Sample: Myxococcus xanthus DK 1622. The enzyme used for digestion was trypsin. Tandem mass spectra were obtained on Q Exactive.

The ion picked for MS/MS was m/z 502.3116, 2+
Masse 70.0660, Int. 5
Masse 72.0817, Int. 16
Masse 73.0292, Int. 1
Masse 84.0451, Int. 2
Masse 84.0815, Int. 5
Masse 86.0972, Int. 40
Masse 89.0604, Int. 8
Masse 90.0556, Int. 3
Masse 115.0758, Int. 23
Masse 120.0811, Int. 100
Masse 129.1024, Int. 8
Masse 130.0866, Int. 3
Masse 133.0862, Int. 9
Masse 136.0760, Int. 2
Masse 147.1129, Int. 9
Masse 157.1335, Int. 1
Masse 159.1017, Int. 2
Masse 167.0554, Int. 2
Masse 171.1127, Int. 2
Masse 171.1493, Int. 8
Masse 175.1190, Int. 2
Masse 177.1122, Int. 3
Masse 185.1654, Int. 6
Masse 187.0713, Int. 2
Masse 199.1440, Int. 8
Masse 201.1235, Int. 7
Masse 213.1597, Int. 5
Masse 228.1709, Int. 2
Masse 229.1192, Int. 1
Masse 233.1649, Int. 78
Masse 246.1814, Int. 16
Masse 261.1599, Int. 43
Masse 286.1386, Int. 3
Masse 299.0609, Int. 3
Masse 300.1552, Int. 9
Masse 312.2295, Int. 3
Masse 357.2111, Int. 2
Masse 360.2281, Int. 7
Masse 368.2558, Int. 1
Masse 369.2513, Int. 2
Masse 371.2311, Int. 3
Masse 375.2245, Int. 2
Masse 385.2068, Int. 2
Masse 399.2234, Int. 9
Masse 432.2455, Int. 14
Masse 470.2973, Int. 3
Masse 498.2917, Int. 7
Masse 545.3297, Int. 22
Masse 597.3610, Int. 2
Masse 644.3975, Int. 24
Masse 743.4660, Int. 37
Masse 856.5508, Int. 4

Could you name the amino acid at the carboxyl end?
K, lysine.

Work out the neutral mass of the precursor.
1002.609 Da, the result of (m/z minus 1.00728) times 2.

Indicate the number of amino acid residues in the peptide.
Residue count: 9.

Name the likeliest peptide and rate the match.
FLVVLGEVK
Match confidence: very high

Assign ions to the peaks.
147.11 [y1], 246.18 [y2], 375.22 [y3], 432.25 [y4], 545.33 [y5], 644.40 [y6], 743.47 [y7], 856.55 [y8], 261.16 [b2], 360.23 [b3], 129.10 [y1-H2O], 130.09 [y1-NH3], 228.17 [y2-H2O], 357.21 [y3-H2O], 233.16 [a2], 171.11 [int LG], 171.15 [int VV-CO], 185.17 [int LV-CO], 187.07 [int GE], 199.14 [int VV], 201.12 [int EV-CO], 213.16 [int LV], 229.12 [int EV], 286.14 [int GEV], 300.16 [int LGE], 312.23 [int LVV], 369.25 [int VVLG], 399.22 [int VLGE], 72.08 [imm. V], 84.05 [imm. E-H2O], 84.08 [imm. K-NH3], 86.10 [imm. L/I], 120.08 [imm. F]

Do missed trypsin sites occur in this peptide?
No.

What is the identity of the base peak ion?
It is imm. F at m/z 120.0811: the immonium ion of phenylalanine.

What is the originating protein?
Lipoprotein (MXAN_7333, Q1CVX7), residues 65 to 73.

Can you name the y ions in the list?
y1, y2, y3, y4, y5, y6, y7 and y8.